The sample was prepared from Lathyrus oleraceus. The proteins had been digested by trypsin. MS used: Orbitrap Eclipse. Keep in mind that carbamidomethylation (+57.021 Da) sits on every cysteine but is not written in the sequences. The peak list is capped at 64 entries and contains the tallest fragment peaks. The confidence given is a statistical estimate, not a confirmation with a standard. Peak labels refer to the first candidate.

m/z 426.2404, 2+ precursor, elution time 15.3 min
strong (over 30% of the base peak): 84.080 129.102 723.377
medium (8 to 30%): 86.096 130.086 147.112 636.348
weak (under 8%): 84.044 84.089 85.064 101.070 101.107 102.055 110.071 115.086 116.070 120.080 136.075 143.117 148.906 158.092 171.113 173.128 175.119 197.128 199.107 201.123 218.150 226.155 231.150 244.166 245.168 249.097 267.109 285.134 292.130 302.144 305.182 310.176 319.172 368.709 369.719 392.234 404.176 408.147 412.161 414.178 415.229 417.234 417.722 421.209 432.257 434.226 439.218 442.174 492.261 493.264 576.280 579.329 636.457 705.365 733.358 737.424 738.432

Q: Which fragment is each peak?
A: 175.119 (y1 +R); 319.172 (y3 +GS); 432.257 (y4 +L); 579.329 (y5 +F); 636.348 (y6 +G); 723.377 (y7 +S); 158.092 (y1-NH3); 302.144 (y3-NH3); 415.229 (y4-NH3); 705.365 (y7-H2O); 199.107 (b2-NH3); 101.107 (a1); 417.234 (precursor-H2O²⁺); 417.722 (precursor-NH3²⁺); 292.130 (int. SGF); 84.080 (Imm-K-NH3); 86.096 (Imm-L/I); 120.080 (Imm-F)

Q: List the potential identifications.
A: KSGFLGSR
Est. probability: 99%
Competing matches: n/a

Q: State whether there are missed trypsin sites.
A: Yes, 1; the enzyme did not cut after K1.